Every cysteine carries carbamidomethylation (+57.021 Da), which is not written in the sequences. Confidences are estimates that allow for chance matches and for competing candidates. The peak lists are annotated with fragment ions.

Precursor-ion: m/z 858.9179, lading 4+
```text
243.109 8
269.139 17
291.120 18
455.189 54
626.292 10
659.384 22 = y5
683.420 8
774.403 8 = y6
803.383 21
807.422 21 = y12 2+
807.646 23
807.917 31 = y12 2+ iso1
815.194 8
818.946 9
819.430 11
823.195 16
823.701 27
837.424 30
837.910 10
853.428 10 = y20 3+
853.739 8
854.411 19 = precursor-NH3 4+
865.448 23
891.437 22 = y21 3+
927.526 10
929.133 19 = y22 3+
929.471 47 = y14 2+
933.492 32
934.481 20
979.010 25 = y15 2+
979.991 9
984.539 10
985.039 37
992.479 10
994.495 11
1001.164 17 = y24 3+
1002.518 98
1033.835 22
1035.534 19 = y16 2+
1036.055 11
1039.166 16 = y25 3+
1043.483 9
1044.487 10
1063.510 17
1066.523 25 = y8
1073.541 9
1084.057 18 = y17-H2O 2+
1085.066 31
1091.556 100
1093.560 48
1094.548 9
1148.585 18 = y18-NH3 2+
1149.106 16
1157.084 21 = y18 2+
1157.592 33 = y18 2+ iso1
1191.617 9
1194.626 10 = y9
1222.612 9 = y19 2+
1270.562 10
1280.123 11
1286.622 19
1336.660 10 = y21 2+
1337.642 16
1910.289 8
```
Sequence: TSQNSELNNMQDLVEDYKKKYEDEINKR at M+1
Confidence in the match: high, 85%
Mods: none | Formula: C144H231N41O54S | Theoretical neutral mass: 3430.6311 Da | Explained intensity: 32% | Taxon: Homo sapiens | Order not shown by the fragments: T1-Q3, S5-E6, Q11-D12, E15-D16, Y17-K19, Y21-E22, E24-R28

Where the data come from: Organism: Homo sapiens. Digestion protease: trypsin. Fragment ions were generated by HCD.